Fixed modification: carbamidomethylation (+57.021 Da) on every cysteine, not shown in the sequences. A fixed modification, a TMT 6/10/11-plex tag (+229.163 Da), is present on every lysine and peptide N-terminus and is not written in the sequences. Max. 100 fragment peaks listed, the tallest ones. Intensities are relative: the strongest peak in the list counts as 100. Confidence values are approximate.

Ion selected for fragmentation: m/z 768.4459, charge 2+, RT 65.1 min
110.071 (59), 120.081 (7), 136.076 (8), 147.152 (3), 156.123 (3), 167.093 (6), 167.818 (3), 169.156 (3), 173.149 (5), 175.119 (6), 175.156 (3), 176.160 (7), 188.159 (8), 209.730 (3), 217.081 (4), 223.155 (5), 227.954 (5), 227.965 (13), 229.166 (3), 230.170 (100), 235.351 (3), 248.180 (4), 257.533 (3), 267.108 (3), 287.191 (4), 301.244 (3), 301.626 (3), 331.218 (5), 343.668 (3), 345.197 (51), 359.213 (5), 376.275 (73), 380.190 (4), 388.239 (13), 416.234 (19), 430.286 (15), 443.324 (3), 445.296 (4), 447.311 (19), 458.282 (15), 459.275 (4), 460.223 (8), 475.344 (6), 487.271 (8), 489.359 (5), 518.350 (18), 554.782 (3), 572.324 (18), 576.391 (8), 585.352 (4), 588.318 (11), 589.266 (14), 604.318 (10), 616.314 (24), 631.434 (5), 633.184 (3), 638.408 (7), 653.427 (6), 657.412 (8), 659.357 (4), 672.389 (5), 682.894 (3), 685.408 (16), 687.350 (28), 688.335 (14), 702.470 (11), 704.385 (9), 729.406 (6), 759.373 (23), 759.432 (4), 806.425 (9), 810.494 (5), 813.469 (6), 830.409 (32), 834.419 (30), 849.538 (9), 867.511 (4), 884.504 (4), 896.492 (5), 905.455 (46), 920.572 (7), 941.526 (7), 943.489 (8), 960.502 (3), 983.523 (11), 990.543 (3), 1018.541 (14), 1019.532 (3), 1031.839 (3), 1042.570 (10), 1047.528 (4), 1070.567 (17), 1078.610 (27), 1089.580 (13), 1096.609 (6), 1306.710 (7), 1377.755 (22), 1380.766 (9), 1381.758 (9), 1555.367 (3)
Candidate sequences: {"GEAEAFAIAAK": "near certain"}
Molecular formula: C64[13C]8H116N14[15N]2O20
Calculated monoisotopic mass: 1534.8761 Da
Explained intensity: 44%
Bond coverage: 10 of 10
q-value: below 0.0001
From protein: Flotillin-1 (Flo1, O61491)
Protein's organism: Drosophila melanogaster
Observed mass: 1534.877 Da
Peak assignments:
mz,ion
376.275,y1
447.311,y2
518.350,y3
631.434,y4
702.470,y5
849.538,y6
920.572,y7
287.191,b1
416.234,b2
487.271,b3
616.314,b4
687.350,b5
834.419,b6
905.455,b7
1018.541,b8
1089.580,b9
430.286,y2-NH3
388.239,a2
459.275,a3
588.318,a4
659.357,a5
806.425,a6
990.543,a8
759.432,prec-H2O^2+
120.081,Imm-F
230.170,whole tag

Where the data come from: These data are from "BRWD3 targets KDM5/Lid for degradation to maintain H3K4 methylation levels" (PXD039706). The sample originates from Drosophila melanogaster. The study asks how the Cul4-DDB1 substrate receptor BRWD3 controls H3K4 methylation in Drosophila. Anti-HA immunoprecipitates from embryos expressing BRWD3-HA and from Oregon-R control embryos (three biological replicates each) were TMT-labelled, pooled and analysed together to find BRWD3 interactors. Experimental condition: material: embryos; time: 18-24 h after egg laying; extract: anti-HA immunoprecipitation; mixed conditions: BRWD3-HA IP and Oregon-R control IP, 3 replicates each. The protein sample was treated with trypsin for digestion. Mass spectrometer Orbitrap Fusion, fragmentation HCD.